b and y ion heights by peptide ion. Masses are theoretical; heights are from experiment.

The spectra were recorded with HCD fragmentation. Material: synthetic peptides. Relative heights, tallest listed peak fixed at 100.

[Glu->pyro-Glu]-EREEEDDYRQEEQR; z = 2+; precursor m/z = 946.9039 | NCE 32
175.1190	16	y1
268.1404	15	b2
303.1775	35	y2
397.1830	9	b3
432.2201	19	y3
504.7465	15	y7 2+
526.2256	15	b4
561.2627	5	y4
562.2599	9	y8 2+
655.2682	21	b5
684.2947	3	y10 2+
689.3213	10	y5
731.2975	2	b11 2+
748.8160	3	y11 2+
770.2952	100	b6
795.8188	7	b12 2+
813.3373	9	y12 2+
859.8481	24	b13 2+
885.3221	79	b7
1008.4857	50	y7
1048.3854	3	b8
1123.5127	47	y8
1204.4866	4	b9
1238.5397	6	y9
1332.5450	3	b10
1367.5822	2	y10
1461.5876	6	b11
1590.6302	6	b12
1718.6888	3	b13

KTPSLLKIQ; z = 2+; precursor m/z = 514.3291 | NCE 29
147.0764	19	y1
230.1499	42	b2
260.1605	9	y2
388.2554	14	y3
399.7578	99	y7 2+
450.2816	16	y8 2+
501.3395	12	y4
614.4236	7	y5
640.4028	5	b6
701.4556	9	y6
768.4978	5	b7
798.5084	100	y7
881.5818	9	b8
899.5560	15	y8

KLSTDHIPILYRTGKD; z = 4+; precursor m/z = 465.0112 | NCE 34
134.0448	16	y1
242.1863	4	b2
262.1397	4	y2
329.2183	2	b3
341.6796	53	b6 2+
354.8696	22	y9 3+
370.1903	2	y6 2+
398.2216	3	b7 2+
420.2089	5	y4
426.7323	16	y7 2+
430.2660	3	b4
438.2506	4	y11 3+
446.7480	2	b8 2+
476.5929	1	y12 3+
483.2744	13	y8 2+
503.2900	2	b9 2+
510.2755	5	y13 3+
531.8007	85	y9 2+
539.2861	9	y14 3+
545.2930	42	b5
576.3100	9	y5
576.9808	3	y15 3+
588.3428	3	y10 2+
682.3519	80	b6
719.4142	32	b12 2+
739.3734	43	y6
795.4359	5	b7
808.4255	2	y14 2+
852.4574	100	y7
965.5414	25	y8
1062.5942	12	y9

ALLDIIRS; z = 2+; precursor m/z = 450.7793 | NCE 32
185.1284	15	b2
375.2350	8	y3
488.3191	27	y4
603.3461	5	y5
716.4301	100	y6
829.5142	4	y7

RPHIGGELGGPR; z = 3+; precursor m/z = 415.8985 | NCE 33
175.1190	20	y1
196.1137	14	b3 2+
254.1611	38	b2
272.1717	11	y2
281.1664	11	b5 2+
309.6772	15	b6 2+
329.1932	12	y3
374.1985	32	b7 2+
386.2146	100	y4
391.2201	90	b3
496.7672	3	y10 2+
499.2987	35	y5
504.3041	4	b4
561.3256	3	b5
618.3470	10	b6
628.3413	8	y6
685.3628	15	y7
742.3842	84	y8
747.3896	31	b7
855.4683	11	y9

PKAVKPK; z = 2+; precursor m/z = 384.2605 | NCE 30
147.1128	27	y1
226.1550	95	b2
244.1656	100	y2
271.6867	10	y5 2+
297.1921	25	b3
311.2078	16	b6 2+
372.2605	27	y3
396.2605	15	b4
471.3289	18	y4
524.3555	31	b5
542.3661	49	y5
670.4610	15	y6

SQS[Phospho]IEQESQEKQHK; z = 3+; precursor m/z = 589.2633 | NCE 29
147.1128	10	y1
216.0979	62	b2
284.1717	8	y2
335.1876	2	y5 2+
383.0963	7	b3
399.2169	4	y6 2+
412.2303	3	y3
442.7329	17	y7 2+
507.2542	12	y8 2+
540.3253	6	y4
571.2834	28	y9 2+
635.8047	100	y10 2+
669.3679	10	y5
692.3468	75	y11 2+
775.8459	86	y12 2+
797.4265	6	y6
884.4584	10	y7
1013.5010	8	y8

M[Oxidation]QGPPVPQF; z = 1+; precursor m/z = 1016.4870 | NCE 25
276.1013	5	b2
333.1227	6	b3
391.1976	24	y3
430.1755	1	b4
527.2283	1	b5
587.3188	1	y5
626.2966	100	b6
684.3715	35	y6
723.3494	1	b7
741.3930	15	y7
851.4080	6	b8

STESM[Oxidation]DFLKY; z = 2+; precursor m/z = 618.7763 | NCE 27
182.0812	38	y1
189.0870	52	b2
310.1761	88	y2
318.1296	7	b3
405.1616	5	b4
416.6991	1	y6 2+
423.2602	18	y3
460.2151	3	y7 2+
524.7365	7	y8 2+
528.2393	4	b9 2+
552.1970	2	b5
570.3286	12	y4
575.2603	10	y9 2+
667.2239	9	b6
685.3555	17	y5
814.2924	11	b7
832.3909	17	y6
919.4230	88	y7
927.3764	17	b8
1048.4656	100	y8
1055.4714	3	b9
1149.5133	4	y9